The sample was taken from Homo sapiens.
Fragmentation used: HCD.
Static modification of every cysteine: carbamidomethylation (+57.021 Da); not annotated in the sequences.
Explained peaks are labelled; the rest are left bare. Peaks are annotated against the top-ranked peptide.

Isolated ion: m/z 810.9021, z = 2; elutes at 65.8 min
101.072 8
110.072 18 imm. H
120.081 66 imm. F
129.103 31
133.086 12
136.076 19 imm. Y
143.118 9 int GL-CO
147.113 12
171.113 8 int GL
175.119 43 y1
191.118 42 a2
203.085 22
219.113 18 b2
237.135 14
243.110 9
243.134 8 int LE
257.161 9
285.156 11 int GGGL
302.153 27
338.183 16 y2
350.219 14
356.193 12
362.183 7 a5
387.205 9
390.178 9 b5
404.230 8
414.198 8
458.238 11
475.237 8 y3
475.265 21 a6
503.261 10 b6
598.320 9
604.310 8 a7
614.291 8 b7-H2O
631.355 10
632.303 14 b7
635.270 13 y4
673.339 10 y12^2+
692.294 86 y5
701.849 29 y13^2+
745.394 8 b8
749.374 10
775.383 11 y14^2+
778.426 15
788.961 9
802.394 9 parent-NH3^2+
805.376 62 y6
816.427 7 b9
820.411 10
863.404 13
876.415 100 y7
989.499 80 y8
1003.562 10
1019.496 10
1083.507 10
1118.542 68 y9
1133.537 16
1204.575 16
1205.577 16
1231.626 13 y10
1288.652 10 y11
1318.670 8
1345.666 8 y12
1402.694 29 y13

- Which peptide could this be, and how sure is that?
  #1 AFGGGLELALGCHYR (confidence 99%)

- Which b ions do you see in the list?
  b2, b5, b6, b7, b8 and b9.

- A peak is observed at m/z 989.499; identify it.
  The ion at m/z 989.499 is y8, corresponding to the last 8 residues (LALGCHYR), charge 1+.